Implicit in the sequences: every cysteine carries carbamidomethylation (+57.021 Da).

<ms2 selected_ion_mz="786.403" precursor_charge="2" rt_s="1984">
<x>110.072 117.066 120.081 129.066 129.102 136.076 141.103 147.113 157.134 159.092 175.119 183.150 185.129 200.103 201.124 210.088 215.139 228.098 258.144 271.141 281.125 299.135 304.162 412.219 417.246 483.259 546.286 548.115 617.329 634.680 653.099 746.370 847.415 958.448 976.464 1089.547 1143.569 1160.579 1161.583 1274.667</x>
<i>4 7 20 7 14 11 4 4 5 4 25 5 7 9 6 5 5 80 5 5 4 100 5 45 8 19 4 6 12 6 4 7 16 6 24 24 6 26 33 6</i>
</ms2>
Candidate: (+27.99)-AQALAIETEAELER
How sure: strong, 90%
Mods: formylation on the N-terminus
Calculated mass: 1570.7839 Da
Matched intensity: 79%
Bond coverage: 12 of 13
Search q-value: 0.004
From protein: Major vault protein (Mvp, Q9EQK5)
Location: 748-761
Taxon: Mus musculus
Order not fixed by the main ion series: A1-Q2
Ions assigned: {"int. AL-CO": 157.13, "y1": 175.12, "int. AL": 185.13, "a2": 200.10, "b2-H2O": 210.09, "b2": 228.10, "a3": 271.14, "b3-H2O": 281.13, "b3": 299.14, "y2": 304.16, "b4": 412.22, "y3": 417.25, "b5": 483.26, "y4": 546.29, "y5": 617.33, "y6": 746.37, "y7": 847.42, "y8-H2O": 958.45, "y8": 976.46, "y9": 1089.55, "y10": 1160.58, "y10 iso1": 1161.58}

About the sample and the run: Sample source (organism): Mus musculus. Recorded for this sample: strain: C2C12; material: differentiated myotubes, mitochondrial fraction; treatment: pulsed SILAC heavy arginine and lysine; time: 7 hours labelling. The protein sample was treated with trypsin for digestion. The spectra come from Q Exactive, and fragmentation was by HCD.